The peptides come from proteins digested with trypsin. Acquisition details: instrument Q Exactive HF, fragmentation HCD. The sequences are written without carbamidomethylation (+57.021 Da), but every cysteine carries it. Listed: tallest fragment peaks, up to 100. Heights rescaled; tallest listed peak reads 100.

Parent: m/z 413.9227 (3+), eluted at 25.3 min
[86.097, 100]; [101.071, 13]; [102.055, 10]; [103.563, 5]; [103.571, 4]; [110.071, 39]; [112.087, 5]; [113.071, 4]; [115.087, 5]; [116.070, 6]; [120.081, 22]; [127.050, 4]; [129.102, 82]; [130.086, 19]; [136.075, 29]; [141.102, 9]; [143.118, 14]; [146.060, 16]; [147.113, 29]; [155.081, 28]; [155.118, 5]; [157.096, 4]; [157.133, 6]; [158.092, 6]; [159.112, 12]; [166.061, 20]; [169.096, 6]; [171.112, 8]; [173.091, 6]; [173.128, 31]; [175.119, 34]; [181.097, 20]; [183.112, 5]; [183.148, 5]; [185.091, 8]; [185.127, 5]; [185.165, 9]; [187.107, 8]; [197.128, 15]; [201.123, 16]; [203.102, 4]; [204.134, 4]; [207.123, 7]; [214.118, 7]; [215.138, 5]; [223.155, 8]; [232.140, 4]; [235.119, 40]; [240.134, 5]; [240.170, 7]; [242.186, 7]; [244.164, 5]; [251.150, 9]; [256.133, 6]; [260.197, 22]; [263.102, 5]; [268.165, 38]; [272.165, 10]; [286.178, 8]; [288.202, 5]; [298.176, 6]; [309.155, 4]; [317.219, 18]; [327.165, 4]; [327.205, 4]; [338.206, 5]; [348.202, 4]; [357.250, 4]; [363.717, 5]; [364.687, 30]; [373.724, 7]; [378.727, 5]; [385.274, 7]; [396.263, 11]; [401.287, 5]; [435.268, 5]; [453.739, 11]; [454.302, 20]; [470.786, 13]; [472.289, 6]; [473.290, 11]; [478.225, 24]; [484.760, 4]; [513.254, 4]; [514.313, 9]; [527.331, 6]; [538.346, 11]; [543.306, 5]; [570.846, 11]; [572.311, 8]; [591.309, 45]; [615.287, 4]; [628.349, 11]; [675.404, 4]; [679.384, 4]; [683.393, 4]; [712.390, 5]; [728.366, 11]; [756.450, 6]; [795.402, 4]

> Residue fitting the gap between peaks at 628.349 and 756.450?
The gap is 128.101, which matches lysine (K), residue mass 128.095.

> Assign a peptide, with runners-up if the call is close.
#1 VSLALKNPNKR	99%

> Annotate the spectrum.
86.097: Imm-L/I; 175.119: y1; 470.786: y8^2+; 159.112: a2; 570.846: y10^2+; 628.349: y5; 514.313: y4; 187.107: b2; 756.450: y6; 169.096: b2-H2O; 527.331: y9^2+; 158.092: y1-NH3; 378.727: y6^2+; 112.087: Imm-R-NH3; 435.268: y7^2+

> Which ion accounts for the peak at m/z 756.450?
The peak at m/z 756.450 is y6: the last 6 residues (KNPNKR), charge 1+.